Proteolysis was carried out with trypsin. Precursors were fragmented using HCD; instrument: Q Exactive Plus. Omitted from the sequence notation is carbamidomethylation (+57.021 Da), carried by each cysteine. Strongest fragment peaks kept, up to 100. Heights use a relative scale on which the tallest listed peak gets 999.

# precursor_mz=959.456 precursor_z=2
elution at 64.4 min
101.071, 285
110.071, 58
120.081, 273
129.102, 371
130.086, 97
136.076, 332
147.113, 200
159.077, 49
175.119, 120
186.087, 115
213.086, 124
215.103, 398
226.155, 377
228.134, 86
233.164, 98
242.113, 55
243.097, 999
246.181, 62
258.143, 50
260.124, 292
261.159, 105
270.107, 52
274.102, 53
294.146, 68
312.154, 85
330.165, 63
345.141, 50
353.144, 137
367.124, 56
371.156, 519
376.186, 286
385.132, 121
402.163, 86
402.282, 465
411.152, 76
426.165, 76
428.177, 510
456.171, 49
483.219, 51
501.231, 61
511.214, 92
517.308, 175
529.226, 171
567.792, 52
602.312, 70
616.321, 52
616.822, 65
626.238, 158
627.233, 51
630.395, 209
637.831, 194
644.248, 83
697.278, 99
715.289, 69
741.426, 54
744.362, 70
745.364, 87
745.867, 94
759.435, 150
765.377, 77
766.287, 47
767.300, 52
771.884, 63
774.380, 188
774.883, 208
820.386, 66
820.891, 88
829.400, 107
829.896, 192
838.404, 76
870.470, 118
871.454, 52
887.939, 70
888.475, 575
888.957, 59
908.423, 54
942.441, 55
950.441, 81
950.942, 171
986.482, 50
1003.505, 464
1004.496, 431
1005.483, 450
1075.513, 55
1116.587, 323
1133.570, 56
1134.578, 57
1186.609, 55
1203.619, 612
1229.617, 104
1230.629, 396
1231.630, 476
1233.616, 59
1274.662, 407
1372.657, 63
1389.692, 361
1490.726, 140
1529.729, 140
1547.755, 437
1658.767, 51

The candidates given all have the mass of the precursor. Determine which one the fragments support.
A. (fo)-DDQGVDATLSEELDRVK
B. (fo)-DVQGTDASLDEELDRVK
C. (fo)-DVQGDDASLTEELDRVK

It's B: (fo)-DVQGTDASLDEELDRVK. Matched b and y ions by option: 8 for A, 26 for B and 16 for C.

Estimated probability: 0.90
Annotation: 101.071 [imm(Q)] | 129.102 [y1-H2O] | 130.086 [y1-NH3] | 147.113 [y1] | 159.077 [internal-GT] | 186.087 [internal-QG] | 215.103 [a2] | 228.134 [internal-VQ] | 243.097 [b2] | 246.181 [y2] | 274.102 [internal-GTD] | 345.141 [internal-GTDA] | 353.144 [b3-H2O] | 371.156 [b3] | 402.163 [internal-QGTD] | 402.282 [y3] | 411.152 [b4-NH3] | 428.177 [b4] | 501.231 [a5] | 511.214 [b5-H2O] | 517.308 [y4] | 529.226 [b5] | 602.312 [y10++] | 626.238 [b6-H2O] | 627.233 [b6-NH3] | 630.395 [y5] | 637.831 [y11++] | 644.248 [b6] | 697.278 [b7-H2O] | 715.289 [b7] | 741.426 [y6-H2O] | 745.867 [y13++] | 759.435 [y6] | 765.377 [y14-H2O++] | 774.380 [y14++] | 774.883 [y14++ iso1] | 829.400 [y15-H2O++] | 829.896 [y15-NH3++] | 838.404 [y15++] | 870.470 [y7-H2O] | 871.454 [y7-NH3] | 887.939 [y16++] | 888.475 [y7] | 950.441 [p-H2O++] | 950.942 [p-NH3++] | 986.482 [y8-NH3] | 1003.505 [y8] | 1116.587 [y9] | 1203.619 [y10] | 1274.662 [y11] | 1372.657 [y12-NH3] | 1389.692 [y12] | 1490.726 [y13] | 1529.729 [y14-H2O] | 1547.755 [y14] | 1658.767 [y15-NH3]